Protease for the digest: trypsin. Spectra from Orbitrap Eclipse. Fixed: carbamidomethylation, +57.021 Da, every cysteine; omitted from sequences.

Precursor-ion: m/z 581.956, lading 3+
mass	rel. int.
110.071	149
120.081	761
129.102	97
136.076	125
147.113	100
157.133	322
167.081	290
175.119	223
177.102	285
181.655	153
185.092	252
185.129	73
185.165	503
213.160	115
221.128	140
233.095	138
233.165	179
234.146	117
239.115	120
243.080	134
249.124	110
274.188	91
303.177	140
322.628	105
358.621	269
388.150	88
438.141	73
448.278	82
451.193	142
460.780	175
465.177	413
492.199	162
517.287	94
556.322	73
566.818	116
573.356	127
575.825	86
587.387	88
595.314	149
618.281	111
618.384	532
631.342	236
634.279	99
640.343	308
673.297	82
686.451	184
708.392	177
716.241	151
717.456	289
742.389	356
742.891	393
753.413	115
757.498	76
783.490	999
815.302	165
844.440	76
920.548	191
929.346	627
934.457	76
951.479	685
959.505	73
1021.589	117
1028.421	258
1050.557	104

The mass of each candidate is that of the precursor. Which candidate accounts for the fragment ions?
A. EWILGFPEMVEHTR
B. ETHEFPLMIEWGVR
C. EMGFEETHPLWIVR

It's C: EMGFEETHPLWIVR. Matched ions (b and y): 1 for A, 3 for B and 11 for C.

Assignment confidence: near certain, 99%
Assigned peaks: 110.071 imm. H; 120.081 imm. F; 175.119 y1; 233.095 a2; 243.080 b2-H2O; 274.188 y2; 460.780 y7 2+; 465.177 b4; 556.322 y4-NH3; 566.818 y9-H2O 2+; 573.356 y4; 575.825 y9 2+; 631.342 y10-H2O 2+; 640.343 y10 2+; 742.389 y12 2+; 742.891 y12 2+ 13C; 783.490 y6; 920.548 y7; 1021.589 y8